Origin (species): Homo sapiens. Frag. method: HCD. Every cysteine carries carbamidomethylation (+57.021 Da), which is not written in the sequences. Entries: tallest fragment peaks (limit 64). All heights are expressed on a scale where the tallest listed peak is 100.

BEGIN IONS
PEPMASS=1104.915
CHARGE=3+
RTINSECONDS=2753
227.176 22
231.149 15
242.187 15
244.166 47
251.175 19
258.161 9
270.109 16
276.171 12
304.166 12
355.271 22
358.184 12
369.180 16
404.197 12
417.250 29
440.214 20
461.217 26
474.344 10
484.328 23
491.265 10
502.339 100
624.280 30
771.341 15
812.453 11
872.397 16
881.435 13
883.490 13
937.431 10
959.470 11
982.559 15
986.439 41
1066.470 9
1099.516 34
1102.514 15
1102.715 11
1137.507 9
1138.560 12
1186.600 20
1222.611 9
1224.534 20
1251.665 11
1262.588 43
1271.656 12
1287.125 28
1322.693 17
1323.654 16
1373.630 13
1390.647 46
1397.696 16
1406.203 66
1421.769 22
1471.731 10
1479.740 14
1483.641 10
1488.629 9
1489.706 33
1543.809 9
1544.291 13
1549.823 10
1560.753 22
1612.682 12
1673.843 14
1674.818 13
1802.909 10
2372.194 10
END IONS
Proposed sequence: IIKFPGDVAPKTDKELAVQYLNTFYGCPK
Conf.: high
PTMs: only the fixed ones | Chemical formula: C154H238N36O43S | Matched intensity: 62% | Taxon: Homo sapiens | Order taken from the database: P5-D7, V8-A9, P10-E15, T23-F24, P28-K29
Peak identities:
b2	227.176
internal-IK	242.187
y2	244.166
internal-PGD	270.109
internal-KF	276.171
b3	355.271
internal-PGDV	369.180
y3	404.197
internal-PGDVA	440.214
y4	461.217
a4	474.344
b4-H2O	484.328
b4	502.339
y5	624.280
y7	872.397
y8	986.439
y9	1099.516
y20++	1186.600
y10	1262.588
y22++	1271.656
y11-NH3	1373.630
y11	1390.647
y25-NH3++	1397.696
y25++	1406.203
y26++	1479.740
y12	1489.706
y13	1560.753
y14	1673.843
y20	2372.194